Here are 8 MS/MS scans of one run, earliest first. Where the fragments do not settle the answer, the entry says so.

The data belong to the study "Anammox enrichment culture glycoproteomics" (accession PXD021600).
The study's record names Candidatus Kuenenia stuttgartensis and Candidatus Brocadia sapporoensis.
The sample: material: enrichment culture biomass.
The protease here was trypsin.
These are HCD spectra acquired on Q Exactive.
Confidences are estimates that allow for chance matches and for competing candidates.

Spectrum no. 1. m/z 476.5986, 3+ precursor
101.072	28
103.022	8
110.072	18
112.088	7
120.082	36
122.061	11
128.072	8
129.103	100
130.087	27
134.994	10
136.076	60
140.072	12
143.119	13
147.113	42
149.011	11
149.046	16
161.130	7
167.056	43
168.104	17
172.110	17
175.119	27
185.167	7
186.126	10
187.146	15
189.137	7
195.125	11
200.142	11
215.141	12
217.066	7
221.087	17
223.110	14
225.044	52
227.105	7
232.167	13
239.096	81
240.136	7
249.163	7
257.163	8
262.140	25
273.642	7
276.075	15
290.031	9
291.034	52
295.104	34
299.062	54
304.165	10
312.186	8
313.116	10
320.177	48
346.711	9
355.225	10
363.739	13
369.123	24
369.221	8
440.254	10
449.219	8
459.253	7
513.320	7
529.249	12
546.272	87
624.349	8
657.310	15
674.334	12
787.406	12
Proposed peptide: KKQQQLQPEMR[Methyl]
Posterior probability: 80%
Next best: KKQQQLQPE[Methyl]MR (5%)
Protein match: Similar to second small heat shock protein (Hsp2, Q1Q6Q3)
Protein positions: 12-22
Peaks accounted for (first sequence):
101.072	28	immonium Q
103.022	8	unknown
110.072	18	unknown
112.088	7	unknown
120.082	36	unknown
122.061	11	unknown
128.072	8	unknown
129.103	100	b_2++
130.087	27	unknown
134.994	10	unknown
136.076	60	unknown
140.072	12	unknown
143.119	13	unknown
147.113	42	unknown
149.011	11	unknown
149.046	16	unknown
161.130	7	unknown
167.056	43	unknown
168.104	17	unknown
172.110	17	y_1-NH3
175.119	27	unknown
185.167	7	unknown
186.126	10	unknown
187.146	15	unknown
189.137	7	y_1
195.125	11	unknown
200.142	11	unknown
215.141	12	unknown
217.066	7	unknown
221.087	17	unknown
223.110	14	unknown
225.044	52	unknown
227.105	7	unknown
232.167	13	unknown
239.096	81	unknown
240.136	7	unknown
249.163	7	unknown
257.163	8	b_4++
262.140	25	unknown
273.642	7	y_4++
276.075	15	unknown
290.031	9	unknown
291.034	52	unknown
295.104	34	unknown
299.062	54	unknown
304.165	10	unknown
312.186	8	b_5-H2O++
313.116	10	unknown
320.177	48	y_2
346.711	9	unknown
355.225	10	unknown
363.739	13	unknown
369.123	24	unknown
369.221	8	b_6-NH3++
440.254	10	unknown
449.219	8	y_3
459.253	7	unknown
513.320	7	b_4
529.249	12	y_4-NH3
546.272	87	y_4
624.349	8	b_5-NH3
657.310	15	y_5-NH3
674.334	12	y_5
787.406	12	y_6

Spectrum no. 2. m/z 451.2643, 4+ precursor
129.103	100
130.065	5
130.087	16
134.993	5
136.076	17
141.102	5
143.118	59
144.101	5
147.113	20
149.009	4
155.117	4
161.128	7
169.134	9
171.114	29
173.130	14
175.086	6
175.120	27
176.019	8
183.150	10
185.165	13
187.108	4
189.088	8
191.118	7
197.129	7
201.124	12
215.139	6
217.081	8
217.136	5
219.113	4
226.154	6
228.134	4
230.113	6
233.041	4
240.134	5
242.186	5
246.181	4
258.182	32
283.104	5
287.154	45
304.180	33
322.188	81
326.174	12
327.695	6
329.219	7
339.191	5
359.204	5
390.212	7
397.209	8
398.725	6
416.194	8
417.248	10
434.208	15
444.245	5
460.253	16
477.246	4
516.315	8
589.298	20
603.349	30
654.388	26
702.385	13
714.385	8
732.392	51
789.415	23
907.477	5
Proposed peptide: unidentified

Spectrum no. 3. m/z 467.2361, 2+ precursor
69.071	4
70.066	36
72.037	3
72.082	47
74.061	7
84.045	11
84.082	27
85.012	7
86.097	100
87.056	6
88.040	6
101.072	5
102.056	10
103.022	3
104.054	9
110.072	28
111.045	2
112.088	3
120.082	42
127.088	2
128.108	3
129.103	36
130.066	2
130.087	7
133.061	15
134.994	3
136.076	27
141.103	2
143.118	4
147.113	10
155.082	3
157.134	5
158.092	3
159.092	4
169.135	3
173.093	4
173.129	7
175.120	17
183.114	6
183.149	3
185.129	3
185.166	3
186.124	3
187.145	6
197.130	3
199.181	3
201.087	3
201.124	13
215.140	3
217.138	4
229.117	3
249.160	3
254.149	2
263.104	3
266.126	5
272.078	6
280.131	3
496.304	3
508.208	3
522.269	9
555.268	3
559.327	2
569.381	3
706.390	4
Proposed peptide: no reliable match

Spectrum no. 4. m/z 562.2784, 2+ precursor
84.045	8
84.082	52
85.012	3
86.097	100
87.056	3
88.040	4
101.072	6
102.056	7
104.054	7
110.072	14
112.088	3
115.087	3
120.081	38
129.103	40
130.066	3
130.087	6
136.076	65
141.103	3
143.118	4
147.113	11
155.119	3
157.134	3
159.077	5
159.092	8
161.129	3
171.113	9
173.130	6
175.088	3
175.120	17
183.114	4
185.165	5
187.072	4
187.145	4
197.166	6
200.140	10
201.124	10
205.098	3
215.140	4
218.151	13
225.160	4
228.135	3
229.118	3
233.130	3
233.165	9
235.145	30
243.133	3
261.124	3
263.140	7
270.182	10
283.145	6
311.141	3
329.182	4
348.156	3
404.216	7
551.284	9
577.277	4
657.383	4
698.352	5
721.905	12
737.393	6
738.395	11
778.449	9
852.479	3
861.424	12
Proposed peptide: no reliable match

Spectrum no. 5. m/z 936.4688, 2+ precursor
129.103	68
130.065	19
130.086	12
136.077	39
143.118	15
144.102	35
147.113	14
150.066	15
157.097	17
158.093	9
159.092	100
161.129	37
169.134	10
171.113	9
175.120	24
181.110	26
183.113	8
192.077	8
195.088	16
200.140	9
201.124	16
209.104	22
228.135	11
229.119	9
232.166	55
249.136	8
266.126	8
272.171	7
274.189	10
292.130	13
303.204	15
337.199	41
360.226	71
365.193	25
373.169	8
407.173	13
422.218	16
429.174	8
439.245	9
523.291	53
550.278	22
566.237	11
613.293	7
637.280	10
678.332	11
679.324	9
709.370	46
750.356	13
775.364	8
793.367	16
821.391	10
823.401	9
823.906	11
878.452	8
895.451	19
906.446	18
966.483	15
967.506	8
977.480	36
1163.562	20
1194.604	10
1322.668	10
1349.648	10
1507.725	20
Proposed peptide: no reliable match

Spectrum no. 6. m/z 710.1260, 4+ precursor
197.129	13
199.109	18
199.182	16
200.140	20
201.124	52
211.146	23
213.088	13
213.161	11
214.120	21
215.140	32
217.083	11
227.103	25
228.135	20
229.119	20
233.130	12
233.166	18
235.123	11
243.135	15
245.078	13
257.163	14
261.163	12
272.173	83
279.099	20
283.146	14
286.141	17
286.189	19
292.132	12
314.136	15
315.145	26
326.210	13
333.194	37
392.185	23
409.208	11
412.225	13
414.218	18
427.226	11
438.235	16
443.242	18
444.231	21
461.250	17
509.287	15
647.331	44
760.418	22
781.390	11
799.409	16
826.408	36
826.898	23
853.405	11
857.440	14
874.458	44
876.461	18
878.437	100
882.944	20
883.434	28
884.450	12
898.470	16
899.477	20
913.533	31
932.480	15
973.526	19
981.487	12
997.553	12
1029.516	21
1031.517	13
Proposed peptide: IPESLKKPYFGMGDSGGVVNLWQWK with an M+1 precursor
Posterior probability: 90%
Calculated monoisotopic mass: 2835.4418 Da
Peaks accounted for:
197.129	13	unknown
199.109	18	unknown
199.182	16	unknown
200.140	20	unknown
201.124	52	unknown
211.146	23	b_2
213.088	13	unknown
213.161	11	unknown
214.120	21	internal GGV
215.140	32	unknown
217.083	11	unknown
227.103	25	unknown
228.135	20	unknown
229.119	20	unknown
233.130	12	unknown
233.166	18	unknown
235.123	11	unknown
243.135	15	unknown
245.078	13	unknown
257.163	14	unknown
261.163	12	unknown
272.173	83	unknown
279.099	20	unknown
283.146	14	unknown
286.141	17	unknown
286.189	19	unknown
292.132	12	unknown
314.136	15	internal PES
315.145	26	unknown
326.210	13	unknown
333.194	37	y_2
392.185	23	unknown
409.208	11	b_4-H2O
412.225	13	unknown
414.218	18	internal NLW
427.226	11	b_4
438.235	16	unknown
443.242	18	y_3-H2O
444.231	21	y_3-NH3
461.250	17	y_3
509.287	15	unknown
647.331	44	y_4
760.418	22	y_5
781.390	11	unknown
799.409	16	unknown
826.408	36	unknown
826.898	23	unknown
853.405	11	unknown
857.440	14	y_6-NH3
874.458	44	y_6
876.461	18	unknown
878.437	100	unknown
882.944	20	b_17++
883.434	28	unknown
884.450	12	unknown
898.470	16	unknown
899.477	20	unknown
913.533	31	unknown
932.480	15	b_18++
973.526	19	y_7
981.487	12	unknown
997.553	12	unknown
1029.516	21	unknown
1031.517	13	unknown

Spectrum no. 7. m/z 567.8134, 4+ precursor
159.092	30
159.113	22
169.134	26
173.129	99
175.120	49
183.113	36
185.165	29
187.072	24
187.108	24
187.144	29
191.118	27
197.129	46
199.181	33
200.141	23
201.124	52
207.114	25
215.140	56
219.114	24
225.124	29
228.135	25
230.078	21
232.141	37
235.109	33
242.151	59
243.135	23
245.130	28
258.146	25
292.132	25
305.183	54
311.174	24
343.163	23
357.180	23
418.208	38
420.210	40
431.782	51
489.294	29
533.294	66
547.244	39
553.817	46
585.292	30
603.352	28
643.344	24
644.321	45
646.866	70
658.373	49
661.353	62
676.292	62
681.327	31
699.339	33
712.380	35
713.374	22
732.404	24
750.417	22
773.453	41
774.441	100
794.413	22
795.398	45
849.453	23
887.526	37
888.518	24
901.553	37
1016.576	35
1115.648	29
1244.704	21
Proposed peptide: LQSIGAYAFAEVDKEVEKLR with an M+2 precursor
Posterior probability: 90%
Calculated monoisotopic mass: 2265.2005 Da
Protein match: LL-diaminopimelate aminotransferase (dapC, Q1Q3U7)
Protein positions: 9-28
Peaks accounted for:
159.092	30	unknown
159.113	22	unknown
169.134	26	unknown
173.129	99	unknown
175.120	49	y_1
183.113	36	unknown
185.165	29	unknown
187.072	24	unknown
187.108	24	unknown
187.144	29	unknown
191.118	27	unknown
197.129	46	unknown
199.181	33	unknown
200.141	23	y_3-NH3++
201.124	52	unknown
207.114	25	unknown
215.140	56	unknown
219.114	24	unknown
225.124	29	b_2-NH3
228.135	25	unknown
230.078	21	unknown
232.141	37	unknown
235.109	33	unknown
242.151	59	b_2
243.135	23	unknown
245.130	28	unknown
258.146	25	unknown
292.132	25	unknown
305.183	54	unknown
311.174	24	b_3-H2O
343.163	23	unknown
357.180	23	unknown
418.208	38	unknown
420.210	40	unknown
431.782	51	unknown
489.294	29	unknown
533.294	66	unknown
547.244	39	unknown
553.817	46	unknown
585.292	30	unknown
603.352	28	unknown
643.344	24	unknown
644.321	45	unknown
646.866	70	unknown
658.373	49	y_11++
661.353	62	unknown
676.292	62	unknown
681.327	31	unknown
699.339	33	unknown
712.380	35	unknown
713.374	22	unknown
732.404	24	unknown
750.417	22	unknown
773.453	41	y_6
774.441	100	unknown
794.413	22	unknown
795.398	45	unknown
849.453	23	unknown
887.526	37	unknown
888.518	24	unknown
901.553	37	y_7
1016.576	35	y_8
1115.648	29	y_9
1244.704	21	y_10

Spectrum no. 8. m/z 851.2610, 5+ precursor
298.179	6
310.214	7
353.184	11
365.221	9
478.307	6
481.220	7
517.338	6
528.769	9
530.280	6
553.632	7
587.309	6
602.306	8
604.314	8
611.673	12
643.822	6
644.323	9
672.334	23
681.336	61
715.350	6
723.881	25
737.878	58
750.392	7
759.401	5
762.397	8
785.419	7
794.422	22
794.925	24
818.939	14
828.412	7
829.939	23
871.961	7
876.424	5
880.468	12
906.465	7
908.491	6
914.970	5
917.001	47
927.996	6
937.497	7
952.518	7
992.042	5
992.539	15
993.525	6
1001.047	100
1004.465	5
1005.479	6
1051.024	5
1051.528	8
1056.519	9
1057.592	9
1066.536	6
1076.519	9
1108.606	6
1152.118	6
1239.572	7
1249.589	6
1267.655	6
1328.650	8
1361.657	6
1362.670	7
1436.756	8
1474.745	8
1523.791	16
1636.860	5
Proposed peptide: NTQHPHILDFTGIIATSTSTLPAPVLSGLNSNYRDEIKK with an M+3 precursor
Posterior probability: 90%
Calculated monoisotopic mass: 4248.2179 Da
Peaks accounted for:
298.179	6	unknown
310.214	7	internal PVL
353.184	11	unknown
365.221	9	internal PAPV
478.307	6	internal PAPVL
481.220	7	b_4
517.338	6	y_4
528.769	9	b_9++
530.280	6	unknown
553.632	7	b_15+++
587.309	6	b_16+++
602.306	8	b_10++
604.314	8	unknown
611.673	12	y_16+++
643.822	6	b_11-H2O++
644.323	9	b_11-H2O++ isotope
672.334	23	b_12-H2O++
681.336	61	b_12++
715.350	6	unknown
723.881	25	unknown
737.878	58	b_13++
750.392	7	b_21+++
759.401	5	unknown
762.397	8	y_13++
785.419	7	b_14-H2O++
794.422	22	b_14++
794.925	24	b_14++ isotope
818.939	14	y_14++
828.412	7	b_7
829.939	23	b_15++
871.961	7	b_16-NH3++
876.424	5	unknown
880.468	12	b_16++
906.465	7	unknown
908.491	6	y_16-NH3++
914.970	5	b_17-H2O++
917.001	47	y_16++
927.996	6	unknown
937.497	7	unknown
952.518	7	y_17++
992.042	5	y_18-H2O++
992.539	15	y_18-NH3++
993.525	6	unknown
1001.047	100	y_18++
1004.465	5	unknown
1005.479	6	unknown
1051.024	5	unknown
1051.528	8	unknown
1056.519	9	b_9
1057.592	9	y_19++
1066.536	6	unknown
1076.519	9	unknown
1108.606	6	unknown
1152.118	6	unknown
1239.572	7	unknown
1249.589	6	unknown
1267.655	6	unknown
1328.650	8	unknown
1361.657	6	b_12
1362.670	7	b_12 isotope
1436.756	8	y_12
1474.745	8	b_13
1523.791	16	y_13
1636.860	5	y_14